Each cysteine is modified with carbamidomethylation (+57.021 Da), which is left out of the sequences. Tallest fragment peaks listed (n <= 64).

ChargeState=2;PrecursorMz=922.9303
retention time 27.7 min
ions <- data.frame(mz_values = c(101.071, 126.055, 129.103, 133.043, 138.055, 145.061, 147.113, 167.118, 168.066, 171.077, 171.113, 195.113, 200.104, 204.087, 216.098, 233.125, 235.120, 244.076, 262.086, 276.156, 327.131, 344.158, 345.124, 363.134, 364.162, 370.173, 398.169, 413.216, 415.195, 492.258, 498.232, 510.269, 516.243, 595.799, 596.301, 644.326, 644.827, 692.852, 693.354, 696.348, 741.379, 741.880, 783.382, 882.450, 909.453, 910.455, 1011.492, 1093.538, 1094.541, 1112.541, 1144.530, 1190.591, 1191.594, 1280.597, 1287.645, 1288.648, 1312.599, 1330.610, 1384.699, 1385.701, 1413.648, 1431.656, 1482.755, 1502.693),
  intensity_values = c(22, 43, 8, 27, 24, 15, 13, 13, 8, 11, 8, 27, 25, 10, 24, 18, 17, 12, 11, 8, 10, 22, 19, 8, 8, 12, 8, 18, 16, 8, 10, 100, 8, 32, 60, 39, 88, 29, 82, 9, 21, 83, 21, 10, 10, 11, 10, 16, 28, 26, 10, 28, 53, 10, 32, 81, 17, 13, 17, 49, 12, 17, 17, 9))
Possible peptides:
1. CTTPPPPPSPTYQ[Deamidated]CLK (confidence 0.80)
Precursor neutral mass: 1843.846 Da
Interpreted peaks:
m/z 147.113: y1 +K
m/z 910.455: y7
m/z 1094.541: y9 +PS
m/z 1191.594: y10 +P
m/z 596.301: y10^2
m/z 1288.648: y11 +P
m/z 644.827: y11^2
m/z 1385.701: y12 +P
m/z 693.354: y12^2
m/z 1482.755: y13 +P
m/z 741.880: y13^2
m/z 244.076: b2-H2O
m/z 133.043: a1

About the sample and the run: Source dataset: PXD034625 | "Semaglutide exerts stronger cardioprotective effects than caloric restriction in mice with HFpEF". The material is from Mus musculus. Recorded for this sample: material: blood plasma. Proteins were subjected to digestion with trypsin. Acquired with HCD fragmentation.